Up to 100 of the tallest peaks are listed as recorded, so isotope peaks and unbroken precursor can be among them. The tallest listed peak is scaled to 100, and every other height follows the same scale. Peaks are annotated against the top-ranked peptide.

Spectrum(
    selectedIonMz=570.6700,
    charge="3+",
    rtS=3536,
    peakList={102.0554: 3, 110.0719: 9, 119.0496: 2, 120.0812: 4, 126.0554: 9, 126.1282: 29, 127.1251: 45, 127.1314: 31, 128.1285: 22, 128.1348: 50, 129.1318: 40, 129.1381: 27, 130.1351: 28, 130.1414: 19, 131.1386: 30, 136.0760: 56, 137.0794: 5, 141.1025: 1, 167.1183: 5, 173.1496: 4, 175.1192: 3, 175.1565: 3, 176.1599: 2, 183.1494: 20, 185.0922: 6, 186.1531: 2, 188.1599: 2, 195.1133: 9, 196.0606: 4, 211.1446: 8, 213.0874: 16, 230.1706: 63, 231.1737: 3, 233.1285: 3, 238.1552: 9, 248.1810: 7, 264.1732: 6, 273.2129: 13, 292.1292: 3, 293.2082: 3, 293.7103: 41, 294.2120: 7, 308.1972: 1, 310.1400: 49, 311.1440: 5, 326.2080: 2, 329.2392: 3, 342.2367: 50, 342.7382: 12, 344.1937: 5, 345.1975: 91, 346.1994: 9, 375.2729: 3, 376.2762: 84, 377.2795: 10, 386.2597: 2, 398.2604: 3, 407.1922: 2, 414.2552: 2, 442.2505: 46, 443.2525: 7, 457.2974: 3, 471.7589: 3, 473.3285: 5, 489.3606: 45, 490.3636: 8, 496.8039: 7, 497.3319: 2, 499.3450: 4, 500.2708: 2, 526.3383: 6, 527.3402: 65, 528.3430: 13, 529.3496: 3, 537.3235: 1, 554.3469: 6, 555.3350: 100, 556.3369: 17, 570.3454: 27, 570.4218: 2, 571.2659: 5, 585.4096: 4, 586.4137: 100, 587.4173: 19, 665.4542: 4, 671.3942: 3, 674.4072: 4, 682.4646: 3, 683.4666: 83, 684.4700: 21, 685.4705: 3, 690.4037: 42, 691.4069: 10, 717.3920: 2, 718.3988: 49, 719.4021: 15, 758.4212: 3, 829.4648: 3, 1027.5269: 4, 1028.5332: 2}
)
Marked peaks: 376.2762 [y1+ +K[TMT6plex]], 489.3606 [y2+ +I], 586.4137 [y3+ +P], 293.7103 [y3++], 683.4666 [y4+ +P], 342.2367 [y4++], 496.8039 [y7++ +PPD], 345.1975 [b1+ +[TMT6plex]-D], 442.2505 [b2+ +P], 555.3350 [b3+ +I], 718.3988 [b4+ +Y], 1027.5269 [b7+ +PPD], 665.4542 [y4-H2O+], 537.3235 [b3-H2O+], 414.2552 [a2+], 527.3402 [a3+], 690.4037 [a4+], 167.1183 [int PP-CO], 183.1494 [int PI-CO], 185.0922 [int PD-CO], 195.1133 [int PP], 211.1446 [int PI], 213.0874 [int PD], 308.1972 [int PPI], 310.1400 [int PPD], 407.1922 [int PPDP], 136.0760 [immonium Y], 230.1706 [whole tag], 126.1282 [reporter], 127.1251 [reporter], 127.1314 [reporter], 128.1285 [reporter], 128.1348 [reporter], 129.1318 [reporter], 129.1381 [reporter], 130.1351 [reporter], 130.1414 [reporter], 131.1386 [reporter], 137.0794 [immonium Y M+1], 231.1737 [whole tag M+1], 294.2120 [y3++ M+1], 311.1440 [int PPD M+1], 342.7382 [y4++ M+1], 346.1994 [b1+ M+1], 377.2795 [y1+ M+1], 443.2525 [b2+ M+1], 490.3636 [y2+ M+1], 528.3430 [a3+ M+1], 529.3496 [a3+ M+2], 556.3369 [b3+ M+1], 587.4173 [y3+ M+1], 684.4700 [y4+ M+1], 685.4705 [y4+ M+2], 691.4069 [a4+ M+1], 719.4021 [b4+ M+1], 1028.5332 [b7+ M+1]
Call: [TMT6plex]-DPIYPPDPPIK[TMT6plex]
Confidence in the match: 99%
Lower-ranked matches: nothing close
Mods: a TMT 6/10/11-plex tag on the N-terminus and a TMT 6/10/11-plex tag on K11
Molecular formula: C76[13C]8H130N14[15N]2O21
Mass error: +4.4 ppm
Matched intensity: 89%
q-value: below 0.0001
Order not shown by the fragments: P5-D7

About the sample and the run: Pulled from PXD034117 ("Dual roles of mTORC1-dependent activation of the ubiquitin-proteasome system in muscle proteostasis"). The sample was prepared from Mus musculus. Conditions of this sample: material: skeletal muscle. Protein cleavage by trypsin. Tandem mass spectra were obtained on Q Exactive HF.